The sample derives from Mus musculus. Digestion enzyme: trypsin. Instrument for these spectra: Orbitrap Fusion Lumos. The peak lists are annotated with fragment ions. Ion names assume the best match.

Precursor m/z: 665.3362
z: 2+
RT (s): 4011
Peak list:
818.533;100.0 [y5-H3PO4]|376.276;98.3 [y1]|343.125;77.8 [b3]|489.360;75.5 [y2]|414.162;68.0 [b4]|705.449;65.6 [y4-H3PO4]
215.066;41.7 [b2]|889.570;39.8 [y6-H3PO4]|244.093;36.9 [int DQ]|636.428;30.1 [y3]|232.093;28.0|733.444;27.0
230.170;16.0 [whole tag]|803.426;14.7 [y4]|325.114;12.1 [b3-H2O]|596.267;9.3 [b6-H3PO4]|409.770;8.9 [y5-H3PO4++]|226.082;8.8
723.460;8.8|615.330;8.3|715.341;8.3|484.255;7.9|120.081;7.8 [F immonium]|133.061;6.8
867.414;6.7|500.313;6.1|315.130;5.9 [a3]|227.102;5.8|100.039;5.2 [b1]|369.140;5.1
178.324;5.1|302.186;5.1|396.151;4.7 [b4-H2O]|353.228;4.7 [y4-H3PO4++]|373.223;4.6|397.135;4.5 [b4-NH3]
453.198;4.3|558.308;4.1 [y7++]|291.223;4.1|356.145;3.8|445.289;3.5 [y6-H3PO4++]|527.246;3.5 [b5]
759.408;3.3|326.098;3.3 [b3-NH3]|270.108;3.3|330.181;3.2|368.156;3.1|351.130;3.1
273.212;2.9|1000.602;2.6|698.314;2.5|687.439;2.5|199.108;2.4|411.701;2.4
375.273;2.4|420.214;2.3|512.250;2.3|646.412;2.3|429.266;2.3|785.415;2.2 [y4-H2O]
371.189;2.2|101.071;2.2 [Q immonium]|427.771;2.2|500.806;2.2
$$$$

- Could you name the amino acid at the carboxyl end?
  Lysine, i.e. K.

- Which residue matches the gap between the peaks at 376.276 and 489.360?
  The gap equals 113.084 and corresponds to leucine or isoleucine (L/I), which has a residue mass of 113.084.

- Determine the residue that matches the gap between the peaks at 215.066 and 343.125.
  Between the peaks lies a gap of 128.059, matching glutamine (Q), for which the residue mass is 128.059.

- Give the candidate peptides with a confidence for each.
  {"(ac)-GDQALS(ph)FLK(tmt)": "99%"}

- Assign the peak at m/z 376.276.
  At m/z 376.276 the ion is y1, which denotes the last residue (K), charge 1+.

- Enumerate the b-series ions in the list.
  b1, b2, b3, b4 and b5.

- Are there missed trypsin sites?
  No missed cleavages.

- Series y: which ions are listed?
  y1, y2, y3, y4 and y7.